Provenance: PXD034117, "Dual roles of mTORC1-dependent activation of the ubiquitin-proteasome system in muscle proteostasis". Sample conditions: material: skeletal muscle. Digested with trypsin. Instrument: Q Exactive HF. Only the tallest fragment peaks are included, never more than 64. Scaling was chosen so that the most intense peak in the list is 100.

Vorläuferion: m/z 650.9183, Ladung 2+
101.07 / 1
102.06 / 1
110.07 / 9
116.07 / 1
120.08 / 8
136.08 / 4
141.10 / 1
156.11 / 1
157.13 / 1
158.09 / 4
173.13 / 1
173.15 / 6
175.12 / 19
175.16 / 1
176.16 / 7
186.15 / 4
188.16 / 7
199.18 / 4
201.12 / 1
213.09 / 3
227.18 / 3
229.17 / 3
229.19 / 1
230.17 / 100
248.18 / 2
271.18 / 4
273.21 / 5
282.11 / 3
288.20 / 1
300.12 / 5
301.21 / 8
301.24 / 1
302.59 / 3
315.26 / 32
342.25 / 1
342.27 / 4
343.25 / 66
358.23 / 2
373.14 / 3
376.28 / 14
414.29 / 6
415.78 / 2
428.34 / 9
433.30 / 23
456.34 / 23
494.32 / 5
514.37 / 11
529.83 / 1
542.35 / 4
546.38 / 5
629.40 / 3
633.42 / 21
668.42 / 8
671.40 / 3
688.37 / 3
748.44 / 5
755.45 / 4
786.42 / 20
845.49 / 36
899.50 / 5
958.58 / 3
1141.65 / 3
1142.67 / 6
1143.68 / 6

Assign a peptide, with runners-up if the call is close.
{"[+229.1629]-LIPDSIGK[+229.1629]": "high, 99%"}

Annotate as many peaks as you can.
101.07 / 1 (unassigned)
102.06 / 1 (unassigned)
110.07 / 9 (unassigned)
116.07 / 1 (unassigned)
120.08 / 8 (unassigned)
136.08 / 4 (unassigned)
141.10 / 1 (unassigned)
156.11 / 1 (unassigned)
157.13 / 1 (unassigned)
158.09 / 4 (unassigned)
173.13 / 1 (internal SI-28)
173.15 / 6 (unassigned)
175.12 / 19 (unassigned)
175.16 / 1 (unassigned)
176.16 / 7 (unassigned)
186.15 / 4 (unassigned)
188.16 / 7 (unassigned)
199.18 / 4 (unassigned)
201.12 / 1 (internal SI)
213.09 / 3 (internal PD)
227.18 / 3 (unassigned)
229.17 / 3 (unassigned)
229.19 / 1 (unassigned)
230.17 / 100 (cleaved tag)
248.18 / 2 (unassigned)
271.18 / 4 (unassigned)
273.21 / 5 (unassigned)
282.11 / 3 (internal PDS-18)
288.20 / 1 (unassigned)
300.12 / 5 (internal PDS)
301.21 / 8 (unassigned)
301.24 / 1 (unassigned)
302.59 / 3 (unassigned)
315.26 / 32 (a(1))
342.25 / 1 (unassigned)
342.27 / 4 (unassigned)
343.25 / 66 (b(1))
358.23 / 2 (unassigned)
373.14 / 3 (unassigned)
376.28 / 14 (y(1))
414.29 / 6 (unassigned)
415.78 / 2 (unassigned)
428.34 / 9 (a(2))
433.30 / 23 (y(2))
456.34 / 23 (b(2))
494.32 / 5 (unassigned)
514.37 / 11 (unassigned)
529.83 / 1 (unassigned)
542.35 / 4 (unassigned)
546.38 / 5 (y(3))
629.40 / 3 (unassigned)
633.42 / 21 (y(4))
668.42 / 8 (b(4))
671.40 / 3 (unassigned)
688.37 / 3 (unassigned)
748.44 / 5 (y(5))
755.45 / 4 (b(5))
786.42 / 20 (unassigned)
845.49 / 36 (y(6))
899.50 / 5 (unassigned)
958.58 / 3 (y(7))
1141.65 / 3 (unassigned)
1142.67 / 6 (unassigned)
1143.68 / 6 (unassigned)

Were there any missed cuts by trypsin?
None.

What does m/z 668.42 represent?
The annotation at m/z 668.42 is b(4), which stands for the first 4 residues (LIPD), charge 1+.